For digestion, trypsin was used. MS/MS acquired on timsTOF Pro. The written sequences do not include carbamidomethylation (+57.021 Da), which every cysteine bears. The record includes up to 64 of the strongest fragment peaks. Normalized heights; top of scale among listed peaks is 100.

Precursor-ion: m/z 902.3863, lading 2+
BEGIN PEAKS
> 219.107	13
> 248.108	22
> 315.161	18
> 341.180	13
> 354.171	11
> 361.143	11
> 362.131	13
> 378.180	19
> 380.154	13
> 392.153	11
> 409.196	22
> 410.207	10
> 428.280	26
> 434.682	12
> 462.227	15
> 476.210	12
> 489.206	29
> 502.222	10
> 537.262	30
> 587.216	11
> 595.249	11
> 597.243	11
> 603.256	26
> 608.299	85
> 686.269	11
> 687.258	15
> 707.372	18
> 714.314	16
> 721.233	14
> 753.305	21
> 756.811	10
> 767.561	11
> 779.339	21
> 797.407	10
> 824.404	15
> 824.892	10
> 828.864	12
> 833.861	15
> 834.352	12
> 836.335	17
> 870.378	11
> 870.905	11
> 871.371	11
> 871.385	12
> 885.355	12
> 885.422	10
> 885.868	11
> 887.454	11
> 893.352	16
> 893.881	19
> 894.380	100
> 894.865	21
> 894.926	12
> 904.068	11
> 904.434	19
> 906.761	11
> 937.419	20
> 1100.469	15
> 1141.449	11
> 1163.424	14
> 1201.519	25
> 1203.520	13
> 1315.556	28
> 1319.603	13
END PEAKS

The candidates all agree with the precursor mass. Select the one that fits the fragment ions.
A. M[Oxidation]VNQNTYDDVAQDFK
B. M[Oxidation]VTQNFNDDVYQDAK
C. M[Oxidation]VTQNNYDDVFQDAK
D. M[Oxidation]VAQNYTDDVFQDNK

A, i.e. M[Oxidation]VNQNTYDDVAQDFK.

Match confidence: 99%
Marked peaks:
489.206 → b4
537.262 → y4
603.256 → b5
608.299 → y5
687.258 → b6-NH3
707.372 → y6
779.339 → y13++
828.864 → y14++
893.881 → prec-NH3++
937.419 → y8
1100.469 → y9
1201.519 → y10
1203.520 → b11-CH4SO
1315.556 → y11